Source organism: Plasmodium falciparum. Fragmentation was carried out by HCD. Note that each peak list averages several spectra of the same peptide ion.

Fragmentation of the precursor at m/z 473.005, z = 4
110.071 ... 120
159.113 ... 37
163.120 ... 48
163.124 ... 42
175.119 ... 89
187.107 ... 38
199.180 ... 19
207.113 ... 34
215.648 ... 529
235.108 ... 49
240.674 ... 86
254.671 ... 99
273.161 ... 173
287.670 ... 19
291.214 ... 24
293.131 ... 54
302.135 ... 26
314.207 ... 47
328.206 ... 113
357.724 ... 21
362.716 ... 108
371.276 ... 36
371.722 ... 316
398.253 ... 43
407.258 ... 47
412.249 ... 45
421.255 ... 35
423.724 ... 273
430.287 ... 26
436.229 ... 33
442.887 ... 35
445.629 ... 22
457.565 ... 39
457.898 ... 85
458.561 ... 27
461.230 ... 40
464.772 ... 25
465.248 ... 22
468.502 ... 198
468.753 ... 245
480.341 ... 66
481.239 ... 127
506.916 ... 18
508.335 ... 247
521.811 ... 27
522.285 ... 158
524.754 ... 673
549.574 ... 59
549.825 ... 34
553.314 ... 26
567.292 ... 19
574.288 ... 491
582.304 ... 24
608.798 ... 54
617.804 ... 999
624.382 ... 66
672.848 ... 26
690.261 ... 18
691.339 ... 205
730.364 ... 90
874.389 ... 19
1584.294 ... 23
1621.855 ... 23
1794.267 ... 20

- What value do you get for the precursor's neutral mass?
  The calculation (m/z − 1.00728) × 4 returns 1887.991 Da.

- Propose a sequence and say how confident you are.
  [iTRAQ4plex]-LLHFSVSDVSDDVRR, firm, 99%

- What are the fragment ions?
  y11²⁺ = 617.804 | y9²⁺ = 524.754 | y3²⁺ = 215.648 | y10²⁺ = 574.288 | b5²⁺ = 371.722 | y7²⁺ = 423.724 | b3 = 508.335 | precursor-NH3⁴⁺ = 468.753 | y12²⁺ = 691.339 | precursor-H2O⁴⁺ = 468.502 | y4²⁺ = 273.161 | b8²⁺ = 522.285 | y8²⁺ = 481.239 | immonium H = 110.071 | b4²⁺ = 328.206 | b5-H2O²⁺ = 362.716 | b3²⁺ = 254.671 | b12²⁺ = 730.364 | y1 = 175.119 | a3 = 480.341 | y11-H2O²⁺ = 608.798 | internal FS = 235.108 | b6-H2O²⁺ = 412.249 | y12³⁺ = 461.230 | internal SV = 187.107 | internal SV-CO = 159.113 | b2 = 371.276 | b6²⁺ = 421.255 | internal FS-CO = 207.113 | b11²⁺ = 672.848 | internal VSD = 302.135 | y3 = 430.287 | b7²⁺ = 464.772 | y13³⁺ = 506.916